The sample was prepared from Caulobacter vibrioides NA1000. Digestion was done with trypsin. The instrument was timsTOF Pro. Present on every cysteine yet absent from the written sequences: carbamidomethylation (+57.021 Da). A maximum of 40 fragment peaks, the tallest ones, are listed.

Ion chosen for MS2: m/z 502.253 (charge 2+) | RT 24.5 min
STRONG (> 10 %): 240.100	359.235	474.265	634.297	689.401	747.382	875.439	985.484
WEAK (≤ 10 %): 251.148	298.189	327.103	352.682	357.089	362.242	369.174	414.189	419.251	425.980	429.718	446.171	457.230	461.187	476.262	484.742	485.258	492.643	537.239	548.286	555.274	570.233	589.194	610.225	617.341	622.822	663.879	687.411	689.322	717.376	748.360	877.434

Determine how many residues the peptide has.
Its length is 8 residues.

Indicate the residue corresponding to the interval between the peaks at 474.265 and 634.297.
gap=160.032; residue=cysteine (C) with carbamidomethylation; residue mass=160.031

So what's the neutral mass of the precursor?
1002.491 Da, where the mass equals 2 times (m/z − 1.00728).

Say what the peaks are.
y3 at 359.235, y4 at 474.265, y5 at 634.297, y6 at 747.382, y7 at 875.439, b2-17 at 240.100

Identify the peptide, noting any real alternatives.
{"QQLCDALR": "very strong"}